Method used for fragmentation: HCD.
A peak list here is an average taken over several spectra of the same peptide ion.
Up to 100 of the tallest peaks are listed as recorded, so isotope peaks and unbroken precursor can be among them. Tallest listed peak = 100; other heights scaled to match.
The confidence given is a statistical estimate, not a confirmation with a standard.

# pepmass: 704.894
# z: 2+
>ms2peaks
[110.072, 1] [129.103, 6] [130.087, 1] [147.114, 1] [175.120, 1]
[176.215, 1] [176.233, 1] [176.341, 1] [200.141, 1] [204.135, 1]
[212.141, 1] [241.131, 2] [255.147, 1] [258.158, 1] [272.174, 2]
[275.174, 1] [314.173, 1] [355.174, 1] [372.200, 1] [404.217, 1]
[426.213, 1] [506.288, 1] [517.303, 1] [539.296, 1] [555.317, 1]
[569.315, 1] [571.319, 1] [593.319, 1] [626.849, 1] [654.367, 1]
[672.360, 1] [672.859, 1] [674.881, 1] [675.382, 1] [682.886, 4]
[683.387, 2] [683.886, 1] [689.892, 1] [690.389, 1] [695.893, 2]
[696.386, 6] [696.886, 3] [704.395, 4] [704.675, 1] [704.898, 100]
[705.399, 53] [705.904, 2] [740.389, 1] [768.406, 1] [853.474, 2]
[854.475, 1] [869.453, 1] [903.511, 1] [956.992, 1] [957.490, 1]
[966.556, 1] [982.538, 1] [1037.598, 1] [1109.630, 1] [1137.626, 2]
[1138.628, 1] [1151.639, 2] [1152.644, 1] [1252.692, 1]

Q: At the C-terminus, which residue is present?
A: That is arginine (R).

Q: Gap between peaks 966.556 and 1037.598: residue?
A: Here the gap is 71.042, a match for alanine (A) with its residue mass of 71.037.

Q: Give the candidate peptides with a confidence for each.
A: TRNAIIFSPHPR [99%]

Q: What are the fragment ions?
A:
* 110.072 = imm(H)
* 175.120 = y1
* 241.131 = b2-NH3
* 255.147 = y2-NH3
* 258.158 = b2
* 272.174 = y2
* 355.174 = b3-NH3
* 372.200 = b3
* 426.213 = b4-NH3
* 506.288 = y4
* 539.296 = b5-NH3
* 569.315 = b10^2+
* 593.319 = y5
* 695.893 = prec-H2O^2+
* 696.386 = prec-NH3^2+
* 696.886 = prec-NH3^2+ iso1
* 704.898 = prec^2+
* 705.399 = prec^2+ iso1
* 705.904 = prec^2+ iso2
* 740.389 = y6
* 853.474 = y7
* 854.475 = y7 iso1
* 903.511 = b8
* 966.556 = y8
* 1037.598 = y9
* 1109.630 = a10
* 1137.626 = b10
* 1138.628 = b10 iso1
* 1151.639 = y10
* 1152.644 = y10 iso1

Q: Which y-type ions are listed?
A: y1, y2, y4, y5, y6, y7, y8, y9 and y10.

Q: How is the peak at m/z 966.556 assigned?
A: m/z 966.556 is identified as y8, representing the last 8 residues (IIFSPHPR), charge 1+.

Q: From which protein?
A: Bifunctional aldehyde-alcohol dehydrogenase AdhE (adhE, P0A9Q7), residues 130 to 141.

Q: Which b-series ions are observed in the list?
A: b2, b3, b8 and b10.